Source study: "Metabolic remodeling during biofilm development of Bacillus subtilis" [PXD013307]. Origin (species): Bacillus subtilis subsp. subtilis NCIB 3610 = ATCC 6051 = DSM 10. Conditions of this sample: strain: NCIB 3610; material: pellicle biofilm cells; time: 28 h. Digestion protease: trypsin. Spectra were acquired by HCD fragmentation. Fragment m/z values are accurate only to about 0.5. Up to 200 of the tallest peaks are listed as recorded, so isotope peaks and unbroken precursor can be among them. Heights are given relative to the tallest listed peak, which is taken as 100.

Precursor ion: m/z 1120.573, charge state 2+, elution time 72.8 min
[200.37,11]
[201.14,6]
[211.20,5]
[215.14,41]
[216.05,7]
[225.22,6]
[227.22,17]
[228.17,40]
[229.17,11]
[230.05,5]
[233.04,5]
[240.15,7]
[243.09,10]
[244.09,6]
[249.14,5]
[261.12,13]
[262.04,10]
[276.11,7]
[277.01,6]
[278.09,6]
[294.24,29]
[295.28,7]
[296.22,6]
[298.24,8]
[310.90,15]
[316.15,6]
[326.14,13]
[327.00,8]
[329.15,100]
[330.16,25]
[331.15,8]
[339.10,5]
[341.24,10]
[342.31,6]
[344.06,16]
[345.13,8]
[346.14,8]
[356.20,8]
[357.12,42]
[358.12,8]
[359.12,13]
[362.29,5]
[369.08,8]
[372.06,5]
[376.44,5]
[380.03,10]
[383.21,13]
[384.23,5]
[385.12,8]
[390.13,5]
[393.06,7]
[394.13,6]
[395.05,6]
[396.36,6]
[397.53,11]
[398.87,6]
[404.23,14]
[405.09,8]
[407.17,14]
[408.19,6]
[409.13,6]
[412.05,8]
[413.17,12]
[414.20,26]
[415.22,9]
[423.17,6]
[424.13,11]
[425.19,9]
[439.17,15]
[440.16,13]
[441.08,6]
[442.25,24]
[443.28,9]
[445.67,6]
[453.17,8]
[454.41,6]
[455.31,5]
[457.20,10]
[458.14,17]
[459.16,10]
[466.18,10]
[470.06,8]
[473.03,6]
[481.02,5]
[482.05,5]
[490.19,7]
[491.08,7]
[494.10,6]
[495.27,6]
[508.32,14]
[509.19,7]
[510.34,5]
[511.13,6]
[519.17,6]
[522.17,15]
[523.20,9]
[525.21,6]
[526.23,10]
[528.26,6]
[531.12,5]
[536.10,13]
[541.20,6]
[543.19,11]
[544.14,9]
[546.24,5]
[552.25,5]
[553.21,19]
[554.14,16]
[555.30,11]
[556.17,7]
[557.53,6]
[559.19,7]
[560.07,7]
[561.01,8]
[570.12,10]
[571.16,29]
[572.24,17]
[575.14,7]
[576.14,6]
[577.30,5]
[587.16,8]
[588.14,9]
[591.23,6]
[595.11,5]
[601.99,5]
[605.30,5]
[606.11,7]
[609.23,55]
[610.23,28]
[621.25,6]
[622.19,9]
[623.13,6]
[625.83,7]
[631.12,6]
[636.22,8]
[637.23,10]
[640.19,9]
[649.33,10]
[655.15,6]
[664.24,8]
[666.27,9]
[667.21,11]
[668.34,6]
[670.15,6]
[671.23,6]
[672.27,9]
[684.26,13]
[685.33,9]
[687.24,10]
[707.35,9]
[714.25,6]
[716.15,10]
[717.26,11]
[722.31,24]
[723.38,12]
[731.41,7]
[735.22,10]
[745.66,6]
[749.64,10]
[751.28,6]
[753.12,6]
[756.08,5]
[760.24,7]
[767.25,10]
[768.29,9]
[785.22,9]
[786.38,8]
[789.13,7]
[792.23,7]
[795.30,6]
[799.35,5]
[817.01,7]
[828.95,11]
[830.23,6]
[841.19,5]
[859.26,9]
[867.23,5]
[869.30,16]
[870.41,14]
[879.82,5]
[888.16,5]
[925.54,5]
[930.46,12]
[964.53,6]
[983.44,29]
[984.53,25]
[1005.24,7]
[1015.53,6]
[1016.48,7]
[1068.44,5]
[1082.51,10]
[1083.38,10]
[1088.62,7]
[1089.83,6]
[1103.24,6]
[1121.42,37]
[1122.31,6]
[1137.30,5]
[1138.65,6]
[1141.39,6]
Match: TLNIELTEDEVNFISDIFK
Assignment confidence: almost certain, 99%
Elemental formula: C101H158N22O35; Share of listed intensity explained: 27%; From protein: Uncharacterized oxidoreductase YccK (yccK, P46905); Protein's organism: Bacillus subtilis
Assigned peaks: b2 at 215.14; y2 at 294.24; b3 at 329.15; y3 at 407.17; a4 at 414.20; b4-H2O at 424.13; b4 at 442.25; b4 13C at 443.28; y4 at 522.17; a5 at 543.19; b5-H2O at 553.21; b5 at 571.16; y5 at 609.23; y5 13C at 610.23; b6-H2O at 666.27; b6-NH3 at 667.21; b6-NH3 13C at 668.34; b6 at 684.26; y6 at 722.31; y6 13C at 723.38; b7 at 785.22; y7 at 869.30; y8 at 983.44; y9 at 1082.51